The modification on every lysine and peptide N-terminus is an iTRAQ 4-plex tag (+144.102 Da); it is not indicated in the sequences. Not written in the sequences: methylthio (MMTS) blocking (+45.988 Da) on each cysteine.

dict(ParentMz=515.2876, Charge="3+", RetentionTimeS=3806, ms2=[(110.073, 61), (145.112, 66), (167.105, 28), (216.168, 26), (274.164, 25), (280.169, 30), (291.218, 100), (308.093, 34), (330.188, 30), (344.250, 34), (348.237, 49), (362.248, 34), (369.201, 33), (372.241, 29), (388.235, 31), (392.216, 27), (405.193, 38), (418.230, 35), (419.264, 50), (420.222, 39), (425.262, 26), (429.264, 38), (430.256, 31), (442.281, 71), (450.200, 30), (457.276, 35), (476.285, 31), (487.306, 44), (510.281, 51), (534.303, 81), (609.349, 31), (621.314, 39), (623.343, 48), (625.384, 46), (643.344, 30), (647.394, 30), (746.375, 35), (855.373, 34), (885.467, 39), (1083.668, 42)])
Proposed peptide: NIGIM[Oxidation]AHIDAGK (0.99)
Precursor error: -1.4 ppm
Explained intensity: 33%
Cleavages seen: 6 of 11
Source protein: Elongation factor G (fusA, B5ELX6)
Position in protein: 12-23
Protein's organism: Acidithiobacillus ferrooxidans
Neutral mass: 1542.841 Da
Stretches of unproven order: N1-I2, I4-H7, D9-A10
Annotated peaks: y1 = 291.22; y2 = 348.24; y4 = 534.30; y5 = 647.39; b2 = 372.24; b3 = 429.26; b5-CH4SO = 625.38; a2 = 344.25; Imm-H = 110.07; whole tag = 145.11

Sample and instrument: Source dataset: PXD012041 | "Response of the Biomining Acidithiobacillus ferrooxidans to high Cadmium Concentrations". Species of origin: Acidithiobacillus ferrooxidans ATCC 53993. The sample: strain: ATCC 53993; material: cells; itraq mix: control (114), adapted to 100 mM CdSO4 (115), 60 min shock in 75 mM CdSO4 (116). The protease used was trypsin. Acquired on TripleTOF 5600.